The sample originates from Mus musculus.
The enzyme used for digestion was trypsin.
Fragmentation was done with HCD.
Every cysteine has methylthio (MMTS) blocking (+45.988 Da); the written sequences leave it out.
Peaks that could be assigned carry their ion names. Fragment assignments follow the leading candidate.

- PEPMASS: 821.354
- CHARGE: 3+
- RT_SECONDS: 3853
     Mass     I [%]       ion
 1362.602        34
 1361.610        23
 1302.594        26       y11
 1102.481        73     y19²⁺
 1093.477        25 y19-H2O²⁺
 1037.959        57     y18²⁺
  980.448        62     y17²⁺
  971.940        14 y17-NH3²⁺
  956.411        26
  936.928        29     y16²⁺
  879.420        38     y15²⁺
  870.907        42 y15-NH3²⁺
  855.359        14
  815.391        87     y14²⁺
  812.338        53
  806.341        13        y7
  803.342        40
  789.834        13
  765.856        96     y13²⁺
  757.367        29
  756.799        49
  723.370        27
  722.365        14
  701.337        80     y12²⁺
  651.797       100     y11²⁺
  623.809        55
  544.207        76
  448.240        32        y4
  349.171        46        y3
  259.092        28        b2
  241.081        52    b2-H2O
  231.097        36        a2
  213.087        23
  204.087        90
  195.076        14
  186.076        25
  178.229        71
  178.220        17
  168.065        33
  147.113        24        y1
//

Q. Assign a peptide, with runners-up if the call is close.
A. EEEDSDQVEVPRDQENDVSDK (confidence 99%)

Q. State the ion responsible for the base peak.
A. The signal at m/z 651.797 corresponds to y11²⁺, namely the last 11 residues (PRDQENDVSDK), charge 2+.

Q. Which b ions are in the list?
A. b2.